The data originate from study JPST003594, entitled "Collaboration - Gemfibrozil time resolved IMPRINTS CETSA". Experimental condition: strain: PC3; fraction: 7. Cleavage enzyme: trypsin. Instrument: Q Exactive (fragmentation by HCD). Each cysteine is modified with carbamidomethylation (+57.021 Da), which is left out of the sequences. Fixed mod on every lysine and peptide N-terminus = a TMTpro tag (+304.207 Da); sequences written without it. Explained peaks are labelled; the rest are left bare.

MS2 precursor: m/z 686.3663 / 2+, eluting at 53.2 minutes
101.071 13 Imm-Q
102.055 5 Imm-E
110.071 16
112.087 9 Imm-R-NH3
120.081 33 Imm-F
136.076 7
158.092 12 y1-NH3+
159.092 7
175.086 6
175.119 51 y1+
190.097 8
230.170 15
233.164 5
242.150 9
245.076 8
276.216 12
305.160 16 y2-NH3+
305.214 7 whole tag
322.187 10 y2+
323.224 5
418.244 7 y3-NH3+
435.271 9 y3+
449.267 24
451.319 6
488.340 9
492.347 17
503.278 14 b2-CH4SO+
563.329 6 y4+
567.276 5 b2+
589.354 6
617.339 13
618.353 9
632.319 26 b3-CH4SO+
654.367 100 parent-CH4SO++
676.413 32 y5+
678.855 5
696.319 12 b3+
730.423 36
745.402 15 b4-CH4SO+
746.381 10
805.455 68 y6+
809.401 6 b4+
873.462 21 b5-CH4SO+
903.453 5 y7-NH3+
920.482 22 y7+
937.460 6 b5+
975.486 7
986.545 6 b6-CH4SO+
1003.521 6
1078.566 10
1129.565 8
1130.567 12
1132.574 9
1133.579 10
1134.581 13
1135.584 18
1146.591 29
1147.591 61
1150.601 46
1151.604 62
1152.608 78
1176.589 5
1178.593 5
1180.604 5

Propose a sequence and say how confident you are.
M(+15.99)DELQLFR (99%)

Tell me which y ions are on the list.
y1, y2, y3, y4, y5, y6 and y7.